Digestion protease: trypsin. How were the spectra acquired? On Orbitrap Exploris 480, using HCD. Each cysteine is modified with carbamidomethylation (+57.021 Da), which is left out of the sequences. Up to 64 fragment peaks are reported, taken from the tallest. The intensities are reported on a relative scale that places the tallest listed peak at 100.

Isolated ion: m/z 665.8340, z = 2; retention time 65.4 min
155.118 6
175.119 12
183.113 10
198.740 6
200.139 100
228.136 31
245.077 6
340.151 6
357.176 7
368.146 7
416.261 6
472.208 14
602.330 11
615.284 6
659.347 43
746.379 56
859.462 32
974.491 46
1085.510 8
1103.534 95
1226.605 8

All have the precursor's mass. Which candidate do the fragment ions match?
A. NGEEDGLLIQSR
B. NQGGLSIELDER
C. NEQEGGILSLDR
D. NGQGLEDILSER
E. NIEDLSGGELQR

E: NIEDLSGGELQR. b and y ion matches: 1 for A, 1 for B, 1 for C, 1 for D and 11 for E.

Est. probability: 99%
Fragment ions: {"175.12": "y1 +R", "416.26": "y3 +LQ", "602.33": "y5 +GE", "659.35": "y6 +G", "746.38": "y7 +S", "859.46": "y8 +L", "974.49": "y9 +D", "1103.53": "y10 +E", "228.14": "b2 +NI", "357.18": "b3 +E", "472.21": "b4 +D", "1085.51": "y10-H2O", "340.15": "b3-NH3", "200.14": "a2", "245.08": "internal ED"}